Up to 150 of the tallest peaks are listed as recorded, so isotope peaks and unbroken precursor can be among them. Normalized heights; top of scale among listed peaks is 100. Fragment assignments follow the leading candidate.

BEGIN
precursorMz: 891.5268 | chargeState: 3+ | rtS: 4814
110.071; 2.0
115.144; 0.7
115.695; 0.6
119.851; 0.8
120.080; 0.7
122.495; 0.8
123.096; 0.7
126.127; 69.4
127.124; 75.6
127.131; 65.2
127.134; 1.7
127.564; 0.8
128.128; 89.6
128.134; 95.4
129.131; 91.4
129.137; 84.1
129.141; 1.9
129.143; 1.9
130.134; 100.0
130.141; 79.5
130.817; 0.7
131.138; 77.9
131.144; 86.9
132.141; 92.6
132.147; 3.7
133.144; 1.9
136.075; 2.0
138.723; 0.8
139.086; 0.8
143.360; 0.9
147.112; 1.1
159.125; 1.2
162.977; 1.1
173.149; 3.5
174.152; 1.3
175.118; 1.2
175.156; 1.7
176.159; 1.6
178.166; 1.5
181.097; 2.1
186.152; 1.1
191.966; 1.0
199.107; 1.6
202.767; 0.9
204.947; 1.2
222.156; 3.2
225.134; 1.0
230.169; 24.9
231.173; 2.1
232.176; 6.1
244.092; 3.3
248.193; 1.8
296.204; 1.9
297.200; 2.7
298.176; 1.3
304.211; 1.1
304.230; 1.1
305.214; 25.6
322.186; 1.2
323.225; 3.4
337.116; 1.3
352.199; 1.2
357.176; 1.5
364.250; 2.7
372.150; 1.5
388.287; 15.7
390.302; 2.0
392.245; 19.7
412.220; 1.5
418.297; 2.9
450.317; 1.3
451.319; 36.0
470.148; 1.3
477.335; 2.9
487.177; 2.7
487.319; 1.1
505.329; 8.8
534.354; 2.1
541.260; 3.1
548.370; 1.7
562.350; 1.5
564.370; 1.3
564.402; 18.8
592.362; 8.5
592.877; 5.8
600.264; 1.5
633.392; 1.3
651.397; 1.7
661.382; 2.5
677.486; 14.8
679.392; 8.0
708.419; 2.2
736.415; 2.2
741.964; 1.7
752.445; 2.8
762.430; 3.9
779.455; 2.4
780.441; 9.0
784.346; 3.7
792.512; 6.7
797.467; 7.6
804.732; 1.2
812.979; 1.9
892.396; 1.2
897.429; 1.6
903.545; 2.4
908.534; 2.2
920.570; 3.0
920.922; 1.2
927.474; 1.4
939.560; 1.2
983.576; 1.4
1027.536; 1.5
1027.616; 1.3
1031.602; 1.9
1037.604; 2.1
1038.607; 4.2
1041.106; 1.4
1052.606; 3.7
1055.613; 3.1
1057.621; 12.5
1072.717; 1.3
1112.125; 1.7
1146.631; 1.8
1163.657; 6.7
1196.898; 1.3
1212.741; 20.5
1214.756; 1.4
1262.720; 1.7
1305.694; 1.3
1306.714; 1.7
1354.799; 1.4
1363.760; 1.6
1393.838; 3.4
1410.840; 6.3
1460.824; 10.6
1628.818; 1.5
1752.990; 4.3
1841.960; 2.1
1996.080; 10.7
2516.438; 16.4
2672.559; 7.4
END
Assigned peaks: y1 = 451.319 | y2 = 564.402 | y3 = 677.486 | y4 = 792.512 | y5 = 920.570 | y7 = 1163.657 | y8 = 1262.720 | y9 = 1363.760 | y10 = 1460.824 | y13 2+ = 1041.106 | b1 = 392.245 | b2 = 505.329 | b3 = 592.362 | b4 = 679.392 | b5 = 780.441 | b6 = 1212.741 | b8 = 1410.840 | b11 = 1752.990 | b13 = 1996.080 | y5-NH3 = 903.545 | y6-H2O = 1031.602 | y7-NH3 = 1146.631 | b2-H2O = 487.319 | b4-H2O = 661.382 | b5-H2O = 762.430 | a1 = 364.250 | a2 = 477.335 | a3 = 564.370 | a4 = 651.397 | a5 = 752.445 | parent = 2672.559 | internal-PT-H2O = 181.097 | internal-PT = 199.107 | internal-NE = 244.092 | internal-PTV = 298.176 | internal-QDL = 357.176 | internal-NEQ = 372.150 | internal-PTVN = 412.220 | internal-NEQD = 487.177 | internal-TK[TMTpro] = 534.354 | internal-PTVNE = 541.260 | internal-SSTK[TMTpro] = 708.419 | intact tag = 305.214 | reporter = 126.127 | reporter = 127.124 | reporter = 127.131 | reporter = 127.134 | reporter = 128.128 | reporter = 128.134 | reporter = 129.131 | reporter = 129.137 | reporter = 129.141 | reporter = 129.143 | reporter = 130.134 | reporter = 130.141 | reporter = 131.138 | reporter = 131.144 | reporter = 132.141 | reporter = 132.147 | reporter = 133.144
Match: [TMTpro]-SLSSTK[TMTpro]PTVNEQDLLK[TMTpro], 99%
PTMs: a TMTpro tag on the N-terminus, a TMTpro tag on K6 and a TMTpro tag on K16
Calculated monoisotopic mass: 2671.5578 Da
Matched intensity: 86%
Cleavages seen: 14 of 15
Precursor neutral mass: 2671.559 Da

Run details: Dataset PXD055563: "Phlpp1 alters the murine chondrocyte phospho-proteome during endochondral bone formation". Source organism: Mus musculus. The sample: material: chondrocytes; extract: total protein (unenriched); fraction: 10. The peptides come from proteins digested with trypsin. MS/MS acquired on Orbitrap Fusion Lumos.